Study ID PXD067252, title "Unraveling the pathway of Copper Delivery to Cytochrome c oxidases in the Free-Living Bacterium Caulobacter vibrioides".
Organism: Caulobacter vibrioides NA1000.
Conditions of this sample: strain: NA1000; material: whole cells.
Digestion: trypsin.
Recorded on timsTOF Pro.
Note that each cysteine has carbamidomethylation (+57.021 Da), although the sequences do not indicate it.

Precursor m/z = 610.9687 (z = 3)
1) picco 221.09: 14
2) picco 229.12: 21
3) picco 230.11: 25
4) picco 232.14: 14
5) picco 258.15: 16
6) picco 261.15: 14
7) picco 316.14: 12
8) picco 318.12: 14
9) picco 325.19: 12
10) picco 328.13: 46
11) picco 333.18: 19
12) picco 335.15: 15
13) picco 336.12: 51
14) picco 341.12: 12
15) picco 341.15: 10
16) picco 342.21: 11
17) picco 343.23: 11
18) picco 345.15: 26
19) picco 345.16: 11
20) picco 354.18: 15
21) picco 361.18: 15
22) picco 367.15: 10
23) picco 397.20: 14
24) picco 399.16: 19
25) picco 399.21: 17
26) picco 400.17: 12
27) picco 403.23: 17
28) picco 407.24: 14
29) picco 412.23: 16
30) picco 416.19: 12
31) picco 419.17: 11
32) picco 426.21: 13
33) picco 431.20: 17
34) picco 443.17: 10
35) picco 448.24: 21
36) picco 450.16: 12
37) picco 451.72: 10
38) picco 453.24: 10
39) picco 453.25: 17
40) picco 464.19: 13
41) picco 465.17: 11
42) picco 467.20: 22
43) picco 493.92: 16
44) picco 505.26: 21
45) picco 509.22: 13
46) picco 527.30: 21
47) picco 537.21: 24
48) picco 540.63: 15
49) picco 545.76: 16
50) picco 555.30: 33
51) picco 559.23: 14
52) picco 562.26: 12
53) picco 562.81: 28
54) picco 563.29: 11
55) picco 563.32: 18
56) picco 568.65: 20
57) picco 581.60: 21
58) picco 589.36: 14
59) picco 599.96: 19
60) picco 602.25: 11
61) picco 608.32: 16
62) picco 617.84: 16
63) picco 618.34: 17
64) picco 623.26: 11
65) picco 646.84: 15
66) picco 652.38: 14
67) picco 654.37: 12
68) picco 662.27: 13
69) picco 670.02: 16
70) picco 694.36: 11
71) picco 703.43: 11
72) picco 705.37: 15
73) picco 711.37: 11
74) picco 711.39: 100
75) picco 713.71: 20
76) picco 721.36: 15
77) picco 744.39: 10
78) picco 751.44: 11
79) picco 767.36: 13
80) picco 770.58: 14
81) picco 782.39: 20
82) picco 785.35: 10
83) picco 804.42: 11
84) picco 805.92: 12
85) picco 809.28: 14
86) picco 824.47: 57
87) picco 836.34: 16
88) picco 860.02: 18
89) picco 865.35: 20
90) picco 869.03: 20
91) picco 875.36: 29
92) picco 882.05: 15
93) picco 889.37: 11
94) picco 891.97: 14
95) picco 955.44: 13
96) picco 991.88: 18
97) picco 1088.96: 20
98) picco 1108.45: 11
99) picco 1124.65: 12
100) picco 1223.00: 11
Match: GYDWGQAGATLGVSHVGR, probability 0.99
Mods: none
Elemental formula: C80H119N25O25
Precursor mass error: +1.8 ppm
Explained intensity: 26%
Protein: TonB dependent receptor (CCNA_02743, A0A0H3C9W4)
Residues: 714-731
Measured neutral mass: 1829.884 Da
Peaks accounted for:
221.09,b2
230.11,int(GAT)
232.14,y2
336.12,b3
465.17,int(YDW)
527.30,y11++
555.30,y5
562.81,y12++
617.84,y13-H2O++
618.34,y13-NH3++
646.84,y14-NH3++
654.37,y6
694.36,y7-NH3
711.39,y7
805.92,y16++
824.47,y8
889.37,b9-NH3